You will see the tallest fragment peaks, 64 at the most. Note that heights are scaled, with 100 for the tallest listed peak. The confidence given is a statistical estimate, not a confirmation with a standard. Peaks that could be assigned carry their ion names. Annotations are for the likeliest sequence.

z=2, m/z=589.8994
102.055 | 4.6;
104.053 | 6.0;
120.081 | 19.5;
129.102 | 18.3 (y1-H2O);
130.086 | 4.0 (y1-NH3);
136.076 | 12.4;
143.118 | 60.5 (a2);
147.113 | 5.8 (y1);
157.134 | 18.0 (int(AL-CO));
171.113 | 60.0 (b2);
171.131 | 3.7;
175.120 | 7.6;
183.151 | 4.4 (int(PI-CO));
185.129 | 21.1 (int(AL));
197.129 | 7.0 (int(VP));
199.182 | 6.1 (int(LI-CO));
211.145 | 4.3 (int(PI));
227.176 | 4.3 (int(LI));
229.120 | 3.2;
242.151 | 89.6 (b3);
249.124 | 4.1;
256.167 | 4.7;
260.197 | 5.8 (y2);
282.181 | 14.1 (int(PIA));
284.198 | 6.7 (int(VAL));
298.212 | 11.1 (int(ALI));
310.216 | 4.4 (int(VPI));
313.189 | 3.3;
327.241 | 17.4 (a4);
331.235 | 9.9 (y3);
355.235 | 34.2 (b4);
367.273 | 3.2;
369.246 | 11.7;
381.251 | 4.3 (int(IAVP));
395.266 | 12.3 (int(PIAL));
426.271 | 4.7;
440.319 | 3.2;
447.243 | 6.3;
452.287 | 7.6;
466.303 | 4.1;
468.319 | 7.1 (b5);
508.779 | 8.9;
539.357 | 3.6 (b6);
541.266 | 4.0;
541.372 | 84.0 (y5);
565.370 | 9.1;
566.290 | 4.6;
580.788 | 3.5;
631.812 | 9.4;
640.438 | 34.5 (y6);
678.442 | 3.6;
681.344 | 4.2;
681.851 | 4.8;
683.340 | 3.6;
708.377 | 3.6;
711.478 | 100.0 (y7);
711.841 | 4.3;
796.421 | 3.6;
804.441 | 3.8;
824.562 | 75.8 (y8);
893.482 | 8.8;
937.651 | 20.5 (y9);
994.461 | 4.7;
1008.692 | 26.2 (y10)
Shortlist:
1. AVALIAVPIALK | near certain, 99%
Bond coverage: 9 of 11
Source protein: Tetrahydromethanopterin S-methyltransferase subunit A (or900, Q6LWY9)
Species: Methanococcus maripaludis
Peptide ends: one end was not made by the enzyme
Residues whose order the peaks leave open: A1-V2, P8-I9

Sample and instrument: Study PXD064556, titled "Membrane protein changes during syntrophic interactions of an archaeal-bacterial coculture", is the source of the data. Species listed for the study: Nitratidesulfovibrio vulgaris str. Hildenborough and Methanococcus maripaludis S2. Conditions of this sample: treatment: monoculture; material: whole cells; medium: CCMA medium, anaerobic, 37 °C; time: stationary phase. Enzymatic digestion was performed using trypsin. Note that the data were acquired on Orbitrap Exploris 480 with HCD fragmentation.